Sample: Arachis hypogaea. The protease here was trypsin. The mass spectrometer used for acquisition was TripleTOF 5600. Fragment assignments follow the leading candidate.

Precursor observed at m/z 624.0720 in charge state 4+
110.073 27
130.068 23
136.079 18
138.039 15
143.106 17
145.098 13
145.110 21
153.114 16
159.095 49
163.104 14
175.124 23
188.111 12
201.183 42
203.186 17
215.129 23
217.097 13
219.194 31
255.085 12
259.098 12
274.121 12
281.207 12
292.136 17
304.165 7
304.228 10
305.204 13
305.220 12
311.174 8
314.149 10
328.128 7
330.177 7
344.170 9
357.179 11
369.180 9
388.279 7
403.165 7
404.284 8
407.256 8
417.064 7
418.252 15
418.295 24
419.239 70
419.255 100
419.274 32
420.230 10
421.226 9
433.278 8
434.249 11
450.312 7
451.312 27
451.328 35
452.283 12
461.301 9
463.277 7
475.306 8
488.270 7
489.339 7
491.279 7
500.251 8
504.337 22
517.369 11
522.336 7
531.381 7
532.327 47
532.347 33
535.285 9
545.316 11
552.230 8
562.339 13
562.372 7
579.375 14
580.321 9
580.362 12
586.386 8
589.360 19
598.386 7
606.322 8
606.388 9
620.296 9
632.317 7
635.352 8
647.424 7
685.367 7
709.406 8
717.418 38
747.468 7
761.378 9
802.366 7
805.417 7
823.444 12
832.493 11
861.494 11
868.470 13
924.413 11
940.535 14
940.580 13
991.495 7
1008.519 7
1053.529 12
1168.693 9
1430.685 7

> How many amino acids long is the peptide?
16 residues.

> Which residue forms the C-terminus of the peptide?
Lysine, K.

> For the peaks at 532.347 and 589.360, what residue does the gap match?
Between the peaks lies a gap of 57.013, matching glycine (G), for which the residue mass is 57.021.

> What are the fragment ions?
419.255 = b1+ | 451.312 = y1+ | 504.337 = a2+ | 532.347 = b2+ | 580.362 = y2+ | 589.360 = b3+ | 709.406 = y3+ | 717.418 = b4+ | 823.444 = y4+ | 991.495 = b7-NH3+ | 1053.529 = y6+

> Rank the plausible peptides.
1. [iTRAQ8plex]-NIGQFSGFVWTENEEK[iTRAQ8plex] (confidence 0.99)

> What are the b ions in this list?
b1, b2, b3 and b4.